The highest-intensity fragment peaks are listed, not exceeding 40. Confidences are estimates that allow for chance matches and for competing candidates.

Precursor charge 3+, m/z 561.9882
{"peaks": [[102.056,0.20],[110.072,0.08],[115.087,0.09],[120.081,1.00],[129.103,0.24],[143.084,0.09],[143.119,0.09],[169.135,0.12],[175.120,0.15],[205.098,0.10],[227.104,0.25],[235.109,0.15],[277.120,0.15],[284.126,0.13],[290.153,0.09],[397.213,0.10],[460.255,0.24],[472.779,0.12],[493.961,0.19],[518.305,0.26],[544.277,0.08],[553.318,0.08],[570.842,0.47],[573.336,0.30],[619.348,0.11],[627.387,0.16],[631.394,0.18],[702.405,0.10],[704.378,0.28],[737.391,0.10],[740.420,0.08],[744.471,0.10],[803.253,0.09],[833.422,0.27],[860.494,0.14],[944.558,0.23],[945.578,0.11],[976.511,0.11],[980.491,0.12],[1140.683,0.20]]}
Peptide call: FGPELPVAELISQKR - confident
Mods: none | Elemental formula: C77H126N20O22 | Theoretical neutral mass: 1682.9356 Da | Mass error: +4.3 ppm | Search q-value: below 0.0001 | Protein: NAD dependent epimerase/dehydratase family (DEACI_0036, A0A8S0X782) | Protein positions: 192-206
Peaks accounted for: 102.056 = imm E, 120.081 = imm F, 175.120 = y(1), 205.098 = b(2), 227.104 = int PE, 284.126 = int GPE, 397.213 = int GPEL, 472.779 = y(8)++, 493.961 = y(13)+++, 518.305 = y(4), 544.277 = b(5), 570.842 = y(10)++, 627.387 = y(11)++, 631.394 = y(5), 740.420 = y(13)++, 744.471 = y(6), 944.558 = y(8), 1140.683 = y(10)

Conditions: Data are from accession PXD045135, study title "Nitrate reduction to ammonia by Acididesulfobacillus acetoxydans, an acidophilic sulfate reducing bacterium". This sample is of Acididesulfobacillus acetoxydans origin. Cleaved with trypsin. Instrument and fragmentation method: Orbitrap Exploris 480, HCD.